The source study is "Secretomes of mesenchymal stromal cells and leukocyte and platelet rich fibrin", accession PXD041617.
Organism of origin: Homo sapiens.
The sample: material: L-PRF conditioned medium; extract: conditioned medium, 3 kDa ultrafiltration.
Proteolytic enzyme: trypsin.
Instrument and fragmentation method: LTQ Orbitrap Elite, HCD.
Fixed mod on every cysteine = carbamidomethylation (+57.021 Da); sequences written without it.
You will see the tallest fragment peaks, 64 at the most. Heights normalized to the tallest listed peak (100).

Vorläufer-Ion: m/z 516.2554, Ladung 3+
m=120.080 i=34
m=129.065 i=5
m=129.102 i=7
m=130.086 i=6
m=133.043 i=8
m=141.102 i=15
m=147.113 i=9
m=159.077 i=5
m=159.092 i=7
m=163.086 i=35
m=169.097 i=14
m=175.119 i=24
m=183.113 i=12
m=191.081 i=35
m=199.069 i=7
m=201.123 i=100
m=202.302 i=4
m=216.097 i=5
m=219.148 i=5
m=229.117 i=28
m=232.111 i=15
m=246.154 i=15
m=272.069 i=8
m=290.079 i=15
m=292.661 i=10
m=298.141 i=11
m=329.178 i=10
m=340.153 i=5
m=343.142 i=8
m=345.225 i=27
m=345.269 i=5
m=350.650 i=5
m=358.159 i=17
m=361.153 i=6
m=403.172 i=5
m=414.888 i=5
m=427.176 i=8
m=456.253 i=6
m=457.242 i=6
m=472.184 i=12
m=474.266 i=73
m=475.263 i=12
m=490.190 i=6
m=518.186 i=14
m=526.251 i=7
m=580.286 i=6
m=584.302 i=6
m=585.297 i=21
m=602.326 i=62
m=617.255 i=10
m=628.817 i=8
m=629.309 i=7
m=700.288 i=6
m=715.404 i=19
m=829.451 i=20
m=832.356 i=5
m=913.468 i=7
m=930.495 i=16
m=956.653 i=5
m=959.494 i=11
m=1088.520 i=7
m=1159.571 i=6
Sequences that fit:
- DLECVTNLQEVAR	firm
Molecular formula: C63H107N19O24S; Calculated mass: 1545.7457 Da; Mass error: -0.9 ppm; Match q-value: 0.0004; Neutral mass: 1545.744 Da
Interpreted peaks:
  133.043 imm C(cam)
  175.119 y1
  201.123 a2
  216.097 int TN
  229.117 b2
  246.154 y2
  272.069 int EC-H2O
  290.079 int EC
  292.661 y5-H2O++
  329.178 int TNL
  340.153 b3-H2O
  343.142 int CVT-H2O
  345.225 y3
  358.159 b3
  361.153 int CVT
  456.253 y4-H2O
  457.242 y4-NH3
  474.266 y4
  490.190 a4
  518.186 b4
  584.302 y5-H2O
  585.297 y5-NH3
  602.326 y5
  617.255 b5
  700.288 b6-H2O
  715.404 y6
  829.451 y7
  832.356 b7
  913.468 y8-NH3
  930.495 y8